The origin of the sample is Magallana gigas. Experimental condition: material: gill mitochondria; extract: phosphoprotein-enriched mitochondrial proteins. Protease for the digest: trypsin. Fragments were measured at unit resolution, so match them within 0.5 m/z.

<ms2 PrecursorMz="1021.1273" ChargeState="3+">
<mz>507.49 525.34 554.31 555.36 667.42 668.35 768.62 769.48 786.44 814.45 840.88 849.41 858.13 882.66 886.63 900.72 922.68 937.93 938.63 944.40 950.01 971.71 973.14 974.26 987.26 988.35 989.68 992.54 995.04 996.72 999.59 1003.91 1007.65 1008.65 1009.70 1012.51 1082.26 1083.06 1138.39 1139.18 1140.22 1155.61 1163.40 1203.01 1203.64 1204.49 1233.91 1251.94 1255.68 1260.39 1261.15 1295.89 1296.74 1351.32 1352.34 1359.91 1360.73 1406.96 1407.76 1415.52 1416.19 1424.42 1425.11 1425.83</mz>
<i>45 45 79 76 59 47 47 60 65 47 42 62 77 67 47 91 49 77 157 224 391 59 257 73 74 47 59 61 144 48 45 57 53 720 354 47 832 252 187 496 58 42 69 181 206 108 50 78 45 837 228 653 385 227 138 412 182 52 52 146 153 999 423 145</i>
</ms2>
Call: TIEQANELFATEEEDDAEESATTKFDK - 0.90
Modifications: none | Calculated monoisotopic mass: 3060.3571 Da | Mass error: +1.0 ppm | Matched intensity: 50% | Bonds covered: 11 of 26 | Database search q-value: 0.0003 | Observed mass: 3060.360 Da
Peak assignments:
1424.42  y25++
1260.39  y22++
1082.26  y19++
1008.65  y18++
1295.89  y23++
1359.91  y24++
950.01  y25+++
973.14  y17++
1138.39  y20++ or y10-NH3
1203.01  y21++
1415.52  y25-H2O++ or y25-NH3++
786.44  b7
922.68  y16++
525.34  b5-H2O
1155.61  y10